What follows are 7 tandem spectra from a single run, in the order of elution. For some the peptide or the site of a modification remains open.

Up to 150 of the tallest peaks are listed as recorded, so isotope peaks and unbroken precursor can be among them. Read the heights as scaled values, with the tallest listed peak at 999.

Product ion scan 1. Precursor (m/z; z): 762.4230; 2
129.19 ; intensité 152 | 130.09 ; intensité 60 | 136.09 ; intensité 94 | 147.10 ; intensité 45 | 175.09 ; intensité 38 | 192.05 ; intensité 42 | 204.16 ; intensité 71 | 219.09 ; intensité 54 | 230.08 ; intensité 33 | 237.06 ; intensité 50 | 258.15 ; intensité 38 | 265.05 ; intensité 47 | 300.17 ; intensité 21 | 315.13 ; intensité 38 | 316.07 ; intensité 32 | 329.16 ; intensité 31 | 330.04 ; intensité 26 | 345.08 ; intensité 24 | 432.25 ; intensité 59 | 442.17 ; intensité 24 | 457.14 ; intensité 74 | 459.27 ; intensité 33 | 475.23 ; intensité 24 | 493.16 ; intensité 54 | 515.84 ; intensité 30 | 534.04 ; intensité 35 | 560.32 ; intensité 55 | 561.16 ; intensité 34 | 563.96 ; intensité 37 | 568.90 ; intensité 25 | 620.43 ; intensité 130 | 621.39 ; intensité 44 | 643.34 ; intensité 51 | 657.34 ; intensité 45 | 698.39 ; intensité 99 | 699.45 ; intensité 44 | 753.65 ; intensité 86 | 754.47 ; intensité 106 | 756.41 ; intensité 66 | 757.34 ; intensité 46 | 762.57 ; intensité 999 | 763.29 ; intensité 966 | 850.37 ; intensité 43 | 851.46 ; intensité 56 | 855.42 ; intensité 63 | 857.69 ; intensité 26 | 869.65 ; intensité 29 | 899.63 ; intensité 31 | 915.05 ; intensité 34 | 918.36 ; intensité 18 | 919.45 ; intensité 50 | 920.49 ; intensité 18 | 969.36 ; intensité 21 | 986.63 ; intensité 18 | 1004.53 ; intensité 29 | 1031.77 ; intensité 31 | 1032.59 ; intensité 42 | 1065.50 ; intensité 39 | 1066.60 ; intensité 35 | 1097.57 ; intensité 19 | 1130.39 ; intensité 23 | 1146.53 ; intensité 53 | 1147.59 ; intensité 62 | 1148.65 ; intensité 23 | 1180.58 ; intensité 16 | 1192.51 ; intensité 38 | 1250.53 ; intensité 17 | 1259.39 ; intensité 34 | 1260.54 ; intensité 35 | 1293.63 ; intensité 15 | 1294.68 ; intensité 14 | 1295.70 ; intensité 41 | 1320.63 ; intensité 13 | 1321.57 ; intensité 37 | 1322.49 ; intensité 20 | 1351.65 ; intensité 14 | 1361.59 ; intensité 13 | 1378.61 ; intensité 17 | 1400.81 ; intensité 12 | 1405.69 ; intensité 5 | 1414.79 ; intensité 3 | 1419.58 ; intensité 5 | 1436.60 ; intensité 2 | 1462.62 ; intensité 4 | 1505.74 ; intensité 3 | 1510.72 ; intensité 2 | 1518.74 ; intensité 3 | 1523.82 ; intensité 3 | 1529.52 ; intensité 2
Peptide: TKN(+0.98)NPVLIGEPGVGK (favoured, 70%) / TKNN(+0.98)PVLIGEPGVGK (outside chance, 25%)
Assigned peaks (best match): y1 at 147.10; y2 at 204.16; y5 at 457.14; y7 at 643.34; y8 at 756.41; y9 at 869.65; y11 at 1065.50; b2 at 230.08; b3 at 345.08; b4 at 459.27; b13 at 1320.63; y1-H2O at 129.19; y14-NH3 at 1405.69; b4-NH3 at 442.17; b11-H2O at 1146.53; precursor-H2O++ at 753.65

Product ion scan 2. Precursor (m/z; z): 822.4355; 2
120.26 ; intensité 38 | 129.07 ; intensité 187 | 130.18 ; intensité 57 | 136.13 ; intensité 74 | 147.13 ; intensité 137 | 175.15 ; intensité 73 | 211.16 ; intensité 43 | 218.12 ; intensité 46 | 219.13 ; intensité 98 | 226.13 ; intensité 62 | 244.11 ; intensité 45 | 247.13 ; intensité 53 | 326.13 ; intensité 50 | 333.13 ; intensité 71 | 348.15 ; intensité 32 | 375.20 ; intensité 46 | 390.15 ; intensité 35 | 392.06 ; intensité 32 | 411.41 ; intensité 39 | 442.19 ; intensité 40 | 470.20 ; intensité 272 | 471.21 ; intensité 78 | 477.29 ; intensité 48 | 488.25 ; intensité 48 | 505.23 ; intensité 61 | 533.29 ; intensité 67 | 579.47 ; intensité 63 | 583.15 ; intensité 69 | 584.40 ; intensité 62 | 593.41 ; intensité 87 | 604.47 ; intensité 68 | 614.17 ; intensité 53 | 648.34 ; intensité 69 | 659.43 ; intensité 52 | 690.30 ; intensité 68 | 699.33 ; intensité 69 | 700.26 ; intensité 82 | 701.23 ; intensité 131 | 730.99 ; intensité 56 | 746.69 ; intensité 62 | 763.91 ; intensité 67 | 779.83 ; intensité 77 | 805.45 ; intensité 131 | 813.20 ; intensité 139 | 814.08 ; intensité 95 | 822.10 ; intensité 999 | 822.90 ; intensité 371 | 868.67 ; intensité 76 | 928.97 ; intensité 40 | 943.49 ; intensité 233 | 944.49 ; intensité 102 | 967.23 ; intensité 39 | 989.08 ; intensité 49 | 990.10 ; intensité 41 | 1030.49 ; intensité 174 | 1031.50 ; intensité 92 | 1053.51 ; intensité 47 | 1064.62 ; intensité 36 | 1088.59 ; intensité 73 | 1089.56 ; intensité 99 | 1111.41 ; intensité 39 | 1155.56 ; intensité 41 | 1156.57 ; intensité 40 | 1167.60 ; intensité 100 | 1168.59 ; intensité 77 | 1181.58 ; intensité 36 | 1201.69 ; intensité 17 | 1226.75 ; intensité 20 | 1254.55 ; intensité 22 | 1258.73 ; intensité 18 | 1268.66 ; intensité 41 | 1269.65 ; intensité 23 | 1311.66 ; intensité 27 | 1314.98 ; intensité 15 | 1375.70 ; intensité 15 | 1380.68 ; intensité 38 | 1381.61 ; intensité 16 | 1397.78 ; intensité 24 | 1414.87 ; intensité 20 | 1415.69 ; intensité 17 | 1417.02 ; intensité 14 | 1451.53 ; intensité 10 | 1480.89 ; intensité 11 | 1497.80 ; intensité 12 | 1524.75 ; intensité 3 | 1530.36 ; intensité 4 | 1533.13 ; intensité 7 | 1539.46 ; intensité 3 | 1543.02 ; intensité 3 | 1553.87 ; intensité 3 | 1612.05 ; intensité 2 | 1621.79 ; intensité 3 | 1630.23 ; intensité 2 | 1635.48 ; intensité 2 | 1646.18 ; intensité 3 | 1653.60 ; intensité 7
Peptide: VFQ(+0.98)THSPVVDSISVK (favoured, 65%)
Assigned peaks: y1 at 147.13; y3 at 333.13; y5 at 533.29; y6 at 648.34; y9 at 943.49; y10 at 1030.49; y11 at 1167.60; y12 at 1268.66; y13 at 1397.78; y13++ at 699.33; b2 at 247.13; b4 at 477.29; b5 at 614.17; b6 at 701.23; b10 at 1111.41; b12 at 1311.66; b13++ at 700.26; b14 at 1497.80; y1-H2O at 129.07; b11-NH3 at 1181.58; a2 at 219.13; a3 at 348.15; precursor-H2O++ at 813.20; y9 isotope at 944.49; y10 isotope at 1031.50; y11 isotope at 1168.59; y12 isotope at 1269.65

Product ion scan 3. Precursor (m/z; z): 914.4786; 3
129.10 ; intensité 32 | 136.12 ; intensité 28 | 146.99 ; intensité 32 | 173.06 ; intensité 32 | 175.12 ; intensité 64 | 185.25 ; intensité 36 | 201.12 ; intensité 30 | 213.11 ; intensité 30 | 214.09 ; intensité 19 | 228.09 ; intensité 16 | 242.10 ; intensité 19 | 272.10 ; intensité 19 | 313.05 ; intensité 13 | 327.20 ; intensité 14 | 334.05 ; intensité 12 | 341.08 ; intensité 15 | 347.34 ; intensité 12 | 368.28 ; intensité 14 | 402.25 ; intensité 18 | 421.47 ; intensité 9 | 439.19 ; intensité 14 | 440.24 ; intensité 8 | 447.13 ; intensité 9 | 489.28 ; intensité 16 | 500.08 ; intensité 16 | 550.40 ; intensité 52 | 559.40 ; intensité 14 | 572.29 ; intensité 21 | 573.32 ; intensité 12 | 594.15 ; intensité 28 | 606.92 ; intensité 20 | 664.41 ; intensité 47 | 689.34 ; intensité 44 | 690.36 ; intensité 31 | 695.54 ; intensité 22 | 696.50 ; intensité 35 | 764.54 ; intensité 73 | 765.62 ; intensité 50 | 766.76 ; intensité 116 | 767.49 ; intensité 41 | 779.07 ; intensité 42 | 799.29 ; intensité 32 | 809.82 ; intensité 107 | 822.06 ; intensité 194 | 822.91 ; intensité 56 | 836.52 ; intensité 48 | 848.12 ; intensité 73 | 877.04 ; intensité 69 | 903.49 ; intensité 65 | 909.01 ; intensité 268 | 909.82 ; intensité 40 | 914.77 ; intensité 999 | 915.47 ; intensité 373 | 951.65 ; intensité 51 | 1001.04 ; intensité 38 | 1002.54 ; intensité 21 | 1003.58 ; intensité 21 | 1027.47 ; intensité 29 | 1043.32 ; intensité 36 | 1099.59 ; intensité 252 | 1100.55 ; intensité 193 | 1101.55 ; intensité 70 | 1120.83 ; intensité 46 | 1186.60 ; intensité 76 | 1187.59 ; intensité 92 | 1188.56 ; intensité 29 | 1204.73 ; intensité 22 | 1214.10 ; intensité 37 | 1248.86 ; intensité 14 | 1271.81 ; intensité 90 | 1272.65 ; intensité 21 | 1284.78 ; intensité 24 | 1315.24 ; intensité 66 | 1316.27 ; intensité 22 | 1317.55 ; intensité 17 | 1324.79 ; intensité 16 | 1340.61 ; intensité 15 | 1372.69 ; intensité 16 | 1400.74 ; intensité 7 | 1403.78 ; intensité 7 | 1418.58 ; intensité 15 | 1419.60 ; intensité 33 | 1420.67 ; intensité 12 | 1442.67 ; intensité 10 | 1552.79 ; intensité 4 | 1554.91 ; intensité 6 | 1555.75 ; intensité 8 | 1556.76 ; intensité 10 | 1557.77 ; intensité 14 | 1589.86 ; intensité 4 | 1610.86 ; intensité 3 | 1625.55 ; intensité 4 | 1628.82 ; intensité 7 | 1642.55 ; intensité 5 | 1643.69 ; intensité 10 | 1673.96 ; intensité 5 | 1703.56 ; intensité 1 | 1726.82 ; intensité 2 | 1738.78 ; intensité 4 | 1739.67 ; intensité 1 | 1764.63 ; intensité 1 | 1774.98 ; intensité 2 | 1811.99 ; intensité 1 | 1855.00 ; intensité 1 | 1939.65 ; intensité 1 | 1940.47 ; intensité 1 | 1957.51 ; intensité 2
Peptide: ISN(+0.98)GEGVERVFQTHSPVVDSISVKR (favoured, 65%) / ISNGEGVERVFQ(+0.98)THSPVVDSISVKR (outside chance, 25%)
Assigned peaks (best match): y1 at 175.12; y3 at 402.25; y4 at 489.28; y6 at 689.34; y8 at 903.49; y9 at 1002.54; y10 at 1099.59; y10++ at 550.40; y11 at 1186.60; y11++ at 594.15; y14 at 1552.79; y18+++ at 695.54; y20++ at 1120.83; y22++ at 1214.10; y22+++ at 809.82; y23+++ at 848.12; y24+++ at 877.04; b2 at 201.12; b6 at 559.40; b12 at 1317.55; b13 at 1418.58; b14 at 1555.75; b15++ at 822.06; b19++ at 1027.47; y22-H2O++ at 1204.73; b13-H2O at 1400.74; a2 at 173.06; y10 isotope at 1100.55; b14 isotope at 1556.76

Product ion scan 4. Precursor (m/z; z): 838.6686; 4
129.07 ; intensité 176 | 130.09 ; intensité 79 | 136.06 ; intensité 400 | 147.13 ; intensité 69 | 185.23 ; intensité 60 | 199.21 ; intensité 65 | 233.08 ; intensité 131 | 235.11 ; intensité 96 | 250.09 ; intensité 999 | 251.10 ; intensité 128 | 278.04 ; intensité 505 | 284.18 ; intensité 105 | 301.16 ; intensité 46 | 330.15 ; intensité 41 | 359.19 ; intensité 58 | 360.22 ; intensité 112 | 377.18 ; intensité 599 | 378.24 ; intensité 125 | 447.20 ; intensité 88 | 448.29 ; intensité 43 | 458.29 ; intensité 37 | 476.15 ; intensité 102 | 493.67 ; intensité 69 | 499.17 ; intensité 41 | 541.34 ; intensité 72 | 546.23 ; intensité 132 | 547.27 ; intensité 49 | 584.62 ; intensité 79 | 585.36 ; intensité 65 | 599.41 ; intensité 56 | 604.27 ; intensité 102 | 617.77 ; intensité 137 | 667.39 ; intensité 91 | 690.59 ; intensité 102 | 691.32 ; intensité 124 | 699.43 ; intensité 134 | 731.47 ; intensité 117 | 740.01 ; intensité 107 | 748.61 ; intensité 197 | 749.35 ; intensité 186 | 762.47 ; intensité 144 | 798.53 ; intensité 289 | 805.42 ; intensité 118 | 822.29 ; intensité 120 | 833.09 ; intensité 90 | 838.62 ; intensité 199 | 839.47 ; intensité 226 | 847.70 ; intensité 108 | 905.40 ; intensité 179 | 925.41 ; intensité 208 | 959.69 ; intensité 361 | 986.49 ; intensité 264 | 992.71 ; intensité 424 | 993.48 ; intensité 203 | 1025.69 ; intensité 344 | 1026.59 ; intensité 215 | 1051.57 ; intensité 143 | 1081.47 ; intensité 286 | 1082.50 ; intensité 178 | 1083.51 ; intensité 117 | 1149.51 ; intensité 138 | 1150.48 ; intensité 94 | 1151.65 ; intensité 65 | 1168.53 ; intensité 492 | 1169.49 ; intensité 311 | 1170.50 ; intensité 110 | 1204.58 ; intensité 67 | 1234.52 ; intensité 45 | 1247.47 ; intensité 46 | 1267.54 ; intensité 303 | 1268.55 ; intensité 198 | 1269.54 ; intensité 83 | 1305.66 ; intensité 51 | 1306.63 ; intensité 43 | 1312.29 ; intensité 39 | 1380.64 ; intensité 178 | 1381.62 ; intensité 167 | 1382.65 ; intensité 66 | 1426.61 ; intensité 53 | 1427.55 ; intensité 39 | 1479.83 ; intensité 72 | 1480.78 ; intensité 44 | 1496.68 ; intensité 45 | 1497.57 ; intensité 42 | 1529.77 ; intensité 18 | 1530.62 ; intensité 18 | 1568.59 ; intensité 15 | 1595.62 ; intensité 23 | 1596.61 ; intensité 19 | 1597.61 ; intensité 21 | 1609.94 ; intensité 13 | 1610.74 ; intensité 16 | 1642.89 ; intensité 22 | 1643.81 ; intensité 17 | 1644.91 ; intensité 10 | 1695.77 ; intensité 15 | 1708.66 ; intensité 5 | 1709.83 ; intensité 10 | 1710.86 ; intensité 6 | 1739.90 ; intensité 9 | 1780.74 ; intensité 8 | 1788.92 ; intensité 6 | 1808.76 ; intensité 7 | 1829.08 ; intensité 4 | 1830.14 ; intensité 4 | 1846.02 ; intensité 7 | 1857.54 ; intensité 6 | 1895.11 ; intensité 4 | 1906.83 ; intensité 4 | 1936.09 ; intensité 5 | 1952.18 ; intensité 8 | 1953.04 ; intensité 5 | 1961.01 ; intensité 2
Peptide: NYVVYETTRN(+0.98)GQPWYVLVSGVYASKEEAK (favoured, 80%) / NYVVYETTRNGQ(+0.98)PWYVLVSGVYASKEEAK (outside chance, 5%)
Assigned peaks (best match): y1 at 147.13; y5 at 604.27; y6 at 691.32; y8 at 925.41; y10 at 1081.47; y10++ at 541.34; y11 at 1168.53; y12 at 1267.54; y13 at 1380.64; y14 at 1479.83; y15 at 1642.89; y24+++ at 905.40; y26+++ at 992.71; y27+++ at 1025.69; b2 at 278.04; b3 at 377.18; b12 at 1426.61; b14 at 1709.83; b16++ at 986.49; y1-H2O at 129.07; y3-NH3 at 330.15; y14-H2O++ at 731.47; b3-H2O at 359.19; a2 at 250.09; y4 or b4 at 476.15; b13++ or y7 at 762.47; y25+++ or b25+++ at 959.69; imm. Y at 136.06; b3 isotope at 378.24; y10 isotope at 1082.50; y11 isotope at 1169.49; y12 isotope at 1268.55; y13 isotope at 1381.62; b12 isotope at 1427.55; y14 isotope at 1480.78; y15 isotope at 1643.81; b14 isotope at 1710.86

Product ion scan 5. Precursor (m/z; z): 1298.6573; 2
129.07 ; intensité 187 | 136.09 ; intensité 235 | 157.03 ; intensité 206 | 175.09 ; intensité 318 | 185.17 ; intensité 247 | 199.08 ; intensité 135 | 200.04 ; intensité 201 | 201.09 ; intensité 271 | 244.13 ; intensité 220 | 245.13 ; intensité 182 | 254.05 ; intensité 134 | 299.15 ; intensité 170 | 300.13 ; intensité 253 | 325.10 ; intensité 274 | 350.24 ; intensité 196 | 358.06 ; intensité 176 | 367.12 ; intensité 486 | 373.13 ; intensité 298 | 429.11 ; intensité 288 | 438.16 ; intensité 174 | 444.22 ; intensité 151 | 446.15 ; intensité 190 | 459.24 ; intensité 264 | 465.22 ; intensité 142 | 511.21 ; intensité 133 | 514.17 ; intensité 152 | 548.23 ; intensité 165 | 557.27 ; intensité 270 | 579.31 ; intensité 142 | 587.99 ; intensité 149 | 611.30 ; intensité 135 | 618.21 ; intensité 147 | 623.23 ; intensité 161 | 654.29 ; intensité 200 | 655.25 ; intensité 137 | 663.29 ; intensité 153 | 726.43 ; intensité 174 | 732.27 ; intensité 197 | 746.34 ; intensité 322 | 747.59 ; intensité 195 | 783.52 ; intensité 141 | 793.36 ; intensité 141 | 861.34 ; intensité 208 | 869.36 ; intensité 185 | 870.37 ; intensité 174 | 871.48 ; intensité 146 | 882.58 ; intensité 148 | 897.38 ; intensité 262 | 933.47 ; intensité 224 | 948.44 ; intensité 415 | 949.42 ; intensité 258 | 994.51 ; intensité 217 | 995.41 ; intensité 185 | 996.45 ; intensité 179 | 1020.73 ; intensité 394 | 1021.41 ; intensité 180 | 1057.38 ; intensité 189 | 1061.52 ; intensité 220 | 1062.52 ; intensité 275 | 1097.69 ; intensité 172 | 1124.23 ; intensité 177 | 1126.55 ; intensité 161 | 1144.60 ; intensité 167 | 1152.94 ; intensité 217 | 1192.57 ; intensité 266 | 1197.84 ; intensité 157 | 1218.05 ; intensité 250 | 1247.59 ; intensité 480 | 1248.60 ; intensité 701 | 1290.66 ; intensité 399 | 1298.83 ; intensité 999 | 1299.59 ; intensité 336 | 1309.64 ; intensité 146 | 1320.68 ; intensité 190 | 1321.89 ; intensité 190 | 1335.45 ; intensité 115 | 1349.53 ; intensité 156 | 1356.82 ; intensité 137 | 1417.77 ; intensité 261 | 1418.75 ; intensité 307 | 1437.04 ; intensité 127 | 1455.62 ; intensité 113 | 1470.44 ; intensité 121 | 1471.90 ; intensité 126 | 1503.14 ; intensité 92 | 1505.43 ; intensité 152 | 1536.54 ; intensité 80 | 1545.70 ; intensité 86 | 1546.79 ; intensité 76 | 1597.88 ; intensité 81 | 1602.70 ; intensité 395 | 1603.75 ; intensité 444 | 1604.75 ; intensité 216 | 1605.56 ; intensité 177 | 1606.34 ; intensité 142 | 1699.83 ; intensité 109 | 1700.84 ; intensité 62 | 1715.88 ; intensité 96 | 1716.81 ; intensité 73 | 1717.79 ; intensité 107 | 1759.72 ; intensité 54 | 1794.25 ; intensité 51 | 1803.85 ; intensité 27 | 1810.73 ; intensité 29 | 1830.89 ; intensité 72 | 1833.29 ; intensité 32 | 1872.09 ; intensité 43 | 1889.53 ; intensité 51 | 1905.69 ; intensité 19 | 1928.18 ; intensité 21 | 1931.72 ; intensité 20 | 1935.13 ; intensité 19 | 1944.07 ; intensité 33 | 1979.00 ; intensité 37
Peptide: AIN(+0.98)EQPLNLGQGIWLSDSAEGNLR (probable, 95%)
Molecular formula: C112H178N32O39
Cleavages seen: 16 of 23
Residues the ladder does not order: A1-I2, L7-N8, G12-I13, S18-E20, G21-L23
Assigned peaks: y1 at 175.09; y4 at 459.24; y7 at 746.34; y8 at 861.34; y9 at 948.44; y10 at 1061.52; y11 at 1247.59; y13 at 1417.77; y14 at 1545.70; y15 at 1602.70; y16 at 1715.88; y19++ at 1020.73; b2 at 185.17; b3 at 300.13; b4 at 429.11; b5 at 557.27; b6 at 654.29; b9 at 994.51; b16-H2O at 1717.79; a2 or y1-H2O at 157.03; y9 isotope at 949.42; y14 isotope at 1546.79; y15 isotope at 1603.75; y16 isotope at 1716.81

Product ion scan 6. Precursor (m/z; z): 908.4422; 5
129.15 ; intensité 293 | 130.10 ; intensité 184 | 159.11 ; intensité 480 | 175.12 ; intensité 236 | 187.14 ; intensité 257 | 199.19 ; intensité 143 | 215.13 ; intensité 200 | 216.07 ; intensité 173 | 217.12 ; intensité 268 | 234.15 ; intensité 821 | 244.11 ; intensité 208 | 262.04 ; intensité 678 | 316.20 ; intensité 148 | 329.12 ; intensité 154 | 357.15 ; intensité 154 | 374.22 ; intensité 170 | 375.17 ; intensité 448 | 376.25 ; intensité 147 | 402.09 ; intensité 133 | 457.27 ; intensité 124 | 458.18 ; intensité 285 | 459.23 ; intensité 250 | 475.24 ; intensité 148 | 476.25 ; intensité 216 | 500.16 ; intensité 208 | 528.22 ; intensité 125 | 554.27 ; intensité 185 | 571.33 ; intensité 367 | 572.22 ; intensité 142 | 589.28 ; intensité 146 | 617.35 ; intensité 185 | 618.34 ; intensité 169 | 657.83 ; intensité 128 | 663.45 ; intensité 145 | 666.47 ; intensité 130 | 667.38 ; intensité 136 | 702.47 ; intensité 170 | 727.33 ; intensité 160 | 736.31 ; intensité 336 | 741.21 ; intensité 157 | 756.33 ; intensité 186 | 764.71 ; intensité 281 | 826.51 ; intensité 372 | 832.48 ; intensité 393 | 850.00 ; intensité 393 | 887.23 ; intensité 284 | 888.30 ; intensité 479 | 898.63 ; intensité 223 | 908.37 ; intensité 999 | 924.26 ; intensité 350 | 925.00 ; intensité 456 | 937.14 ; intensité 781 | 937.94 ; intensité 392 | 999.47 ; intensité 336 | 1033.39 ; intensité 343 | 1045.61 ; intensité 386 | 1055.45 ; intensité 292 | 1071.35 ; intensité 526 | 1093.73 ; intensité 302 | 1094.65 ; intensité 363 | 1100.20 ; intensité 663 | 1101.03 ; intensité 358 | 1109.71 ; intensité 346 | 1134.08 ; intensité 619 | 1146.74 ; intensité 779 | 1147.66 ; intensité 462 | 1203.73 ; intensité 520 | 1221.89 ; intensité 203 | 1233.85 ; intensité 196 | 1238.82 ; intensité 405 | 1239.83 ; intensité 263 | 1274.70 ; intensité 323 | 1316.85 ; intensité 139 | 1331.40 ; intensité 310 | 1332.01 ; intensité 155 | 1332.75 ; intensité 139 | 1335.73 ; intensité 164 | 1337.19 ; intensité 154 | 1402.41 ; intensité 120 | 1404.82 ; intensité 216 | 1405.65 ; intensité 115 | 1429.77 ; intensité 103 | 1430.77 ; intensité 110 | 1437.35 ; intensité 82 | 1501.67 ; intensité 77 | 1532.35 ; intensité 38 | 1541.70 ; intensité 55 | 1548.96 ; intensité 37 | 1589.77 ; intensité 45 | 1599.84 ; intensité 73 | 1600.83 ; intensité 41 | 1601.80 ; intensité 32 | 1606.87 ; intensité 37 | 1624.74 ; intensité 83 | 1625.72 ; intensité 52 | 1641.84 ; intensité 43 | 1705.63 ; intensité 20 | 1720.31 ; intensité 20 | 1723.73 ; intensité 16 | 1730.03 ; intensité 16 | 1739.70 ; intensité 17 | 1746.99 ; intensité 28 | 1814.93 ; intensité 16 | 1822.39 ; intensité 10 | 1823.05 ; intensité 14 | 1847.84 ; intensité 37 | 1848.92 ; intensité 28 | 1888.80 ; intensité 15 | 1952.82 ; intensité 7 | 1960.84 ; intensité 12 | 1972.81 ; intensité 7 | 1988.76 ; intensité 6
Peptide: NFITLFTGNETSDTWFNAAIAMNKPWSEKLHDVSEEVHR isolated at M+3 (uncertain, 60%) / NFITLFTGNETSDTWFNAAIAMN(+0.98)KPWSEKLHDVSEEVHR isolated at M+2 (outside chance, 25%) / NFITLFTGN(+0.98)ETSDTWFNAAIAMNKPWSEKLHDVSEEVHR isolated at M+2 (outside chance, 5%)
Assigned peaks (best match): y1 at 175.12; y6 at 756.33; y9++ at 554.27; y15 at 1847.84; y17++ at 1045.61; y19++ at 1146.74; y19+++ at 764.71; y21++ at 1238.82; y21+++ at 826.51; y22+++ at 850.00; y23++ at 1331.40; y24++ at 1404.82; y24+++ at 937.14; y32+++ at 1233.85; b2 at 262.04; b3 at 375.17; b4 at 476.25; b5 at 589.28; b6 at 736.31; b12++ at 663.45; b14 at 1541.70; b17 at 1988.76; b35+++ at 1332.75; b2-H2O at 244.11; b3-H2O at 357.15; b4-H2O at 458.18; b5-H2O at 571.33; b24-H2O++ at 1335.73; b30-H2O++ at 1705.63; a2 at 234.15; imm. W at 159.11; b3 isotope at 376.25; b5-H2O isotope at 572.22; y15 isotope at 1848.92

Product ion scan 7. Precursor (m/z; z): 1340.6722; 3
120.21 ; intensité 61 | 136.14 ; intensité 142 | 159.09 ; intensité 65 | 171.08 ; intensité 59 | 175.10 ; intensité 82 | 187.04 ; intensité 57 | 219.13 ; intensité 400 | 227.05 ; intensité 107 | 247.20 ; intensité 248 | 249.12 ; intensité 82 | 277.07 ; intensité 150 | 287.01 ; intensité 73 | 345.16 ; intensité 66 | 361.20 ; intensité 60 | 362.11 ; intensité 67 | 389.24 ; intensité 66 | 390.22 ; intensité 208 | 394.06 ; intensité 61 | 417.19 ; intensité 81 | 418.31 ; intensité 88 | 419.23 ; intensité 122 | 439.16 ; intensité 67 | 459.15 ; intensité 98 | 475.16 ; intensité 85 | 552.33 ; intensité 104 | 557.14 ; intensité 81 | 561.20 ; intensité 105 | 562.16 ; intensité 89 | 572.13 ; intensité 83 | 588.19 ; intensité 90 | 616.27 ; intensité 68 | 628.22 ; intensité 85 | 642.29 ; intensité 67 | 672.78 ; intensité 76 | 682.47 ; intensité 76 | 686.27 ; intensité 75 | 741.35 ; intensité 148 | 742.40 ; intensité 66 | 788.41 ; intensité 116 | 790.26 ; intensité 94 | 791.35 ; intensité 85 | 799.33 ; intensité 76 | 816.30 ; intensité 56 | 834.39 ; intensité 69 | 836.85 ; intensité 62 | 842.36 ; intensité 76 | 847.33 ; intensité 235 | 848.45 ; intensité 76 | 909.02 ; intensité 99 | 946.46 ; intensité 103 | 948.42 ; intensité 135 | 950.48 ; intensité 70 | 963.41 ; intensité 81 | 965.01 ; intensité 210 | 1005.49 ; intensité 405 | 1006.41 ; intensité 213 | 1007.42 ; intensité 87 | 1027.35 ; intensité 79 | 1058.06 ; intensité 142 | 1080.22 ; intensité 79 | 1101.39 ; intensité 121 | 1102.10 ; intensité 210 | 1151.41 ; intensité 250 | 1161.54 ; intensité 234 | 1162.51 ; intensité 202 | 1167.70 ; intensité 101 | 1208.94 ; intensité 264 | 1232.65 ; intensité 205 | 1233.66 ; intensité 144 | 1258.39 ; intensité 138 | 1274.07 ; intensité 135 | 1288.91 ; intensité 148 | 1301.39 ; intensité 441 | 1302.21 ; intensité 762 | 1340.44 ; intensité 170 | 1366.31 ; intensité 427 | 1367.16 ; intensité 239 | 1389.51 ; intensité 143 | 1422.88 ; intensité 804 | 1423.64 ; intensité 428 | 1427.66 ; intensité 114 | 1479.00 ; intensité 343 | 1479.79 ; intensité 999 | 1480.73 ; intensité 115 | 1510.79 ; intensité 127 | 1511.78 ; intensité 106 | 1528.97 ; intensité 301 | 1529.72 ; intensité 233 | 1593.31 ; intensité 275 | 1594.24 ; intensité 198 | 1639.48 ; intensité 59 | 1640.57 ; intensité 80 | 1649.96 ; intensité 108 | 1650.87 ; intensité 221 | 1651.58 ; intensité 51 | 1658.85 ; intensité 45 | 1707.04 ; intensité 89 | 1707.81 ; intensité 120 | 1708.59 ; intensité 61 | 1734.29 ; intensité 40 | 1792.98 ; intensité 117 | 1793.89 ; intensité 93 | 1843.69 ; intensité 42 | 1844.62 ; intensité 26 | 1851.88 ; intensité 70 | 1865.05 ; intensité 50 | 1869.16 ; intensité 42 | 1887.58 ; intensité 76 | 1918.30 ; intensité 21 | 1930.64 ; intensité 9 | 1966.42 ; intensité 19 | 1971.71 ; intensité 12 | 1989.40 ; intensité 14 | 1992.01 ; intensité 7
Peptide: FVSTN(+0.98)GNLEVILEGEDVSGEIRTQEVANAASQVAAFPR isolated at M+1 (favoured, 80%) / FVSTNGN(+0.98)LEVILEGEDVSGEIRTQEVANAASQVAAFPR isolated at M+1 (outside chance, 10%)
Assigned peaks (best match): y1 at 175.10; y3 at 419.23; y5 at 561.20; y7 at 788.41; y9 at 946.46; y18++ at 965.01; y20++ at 1058.06; y21++ at 1101.39; y23++ at 1208.94; y26++ at 1366.31; y27++ at 1422.88; y28++ at 1479.00; y29++ at 1528.97; y30++ at 1593.31; y31++ at 1649.96; y32++ at 1707.04; y34++ at 1792.98; y35++ at 1843.69; y36+++ at 1258.39; b2 at 247.20; b8 at 834.39; b9 at 963.41; b12 at 1288.91; b4-H2O at 417.19; b8-H2O at 816.30; a2 at 219.13; y22++ or y33-H2O+++ at 1151.41; y25++ or y13 at 1301.39

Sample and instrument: The sample was digested using trypsin. Instrument: Orbitrap Fusion (fragmentation by HCD). Fragment m/z values are accurate only to about 0.5.